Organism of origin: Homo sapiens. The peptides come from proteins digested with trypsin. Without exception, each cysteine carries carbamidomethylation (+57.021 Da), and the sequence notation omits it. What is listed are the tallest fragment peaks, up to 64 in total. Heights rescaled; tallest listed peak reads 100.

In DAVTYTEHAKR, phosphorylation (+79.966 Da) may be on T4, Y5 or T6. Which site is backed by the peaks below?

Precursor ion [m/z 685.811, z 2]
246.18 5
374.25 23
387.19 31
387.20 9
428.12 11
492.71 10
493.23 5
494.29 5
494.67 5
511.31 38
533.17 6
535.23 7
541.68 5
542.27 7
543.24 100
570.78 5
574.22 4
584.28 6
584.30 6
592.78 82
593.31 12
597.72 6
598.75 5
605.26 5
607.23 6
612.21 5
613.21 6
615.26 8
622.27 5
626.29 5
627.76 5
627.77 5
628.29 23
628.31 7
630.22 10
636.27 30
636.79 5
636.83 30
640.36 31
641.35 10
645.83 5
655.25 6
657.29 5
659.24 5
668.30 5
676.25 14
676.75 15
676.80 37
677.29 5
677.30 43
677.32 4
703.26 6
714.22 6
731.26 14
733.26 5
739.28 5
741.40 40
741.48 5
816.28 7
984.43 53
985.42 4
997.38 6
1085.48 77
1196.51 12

Result: site Y5, DAVTY[+79.9663]TEHAKR. Modification at Y5 explains b4 at 387.19, y7(2+) at 492.71 and y7 at 984.43; modification at T4 does not. The evidence from b5 at 630.22 and y6 at 741.40 fits Y5 and not T6.

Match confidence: 0.99
Marked peaks:
374.25  y3
387.19  b4
492.71  y7(2+)
494.29  y4-NH3
511.31  y4
543.24  y8(2+)
592.78  y9(2+)
598.75  b10(2+)
612.21  b5-H2O
628.29  y10(2+)
630.22  b5
636.83  parent-H3PO4(2+)
640.36  y5
676.80  parent-H2O(2+)
677.29  parent-NH3(2+)
677.30  parent-H2O(2+)+i
731.26  b6
741.40  y6
984.43  y7
997.38  b8
1085.48  y8
1196.51  b10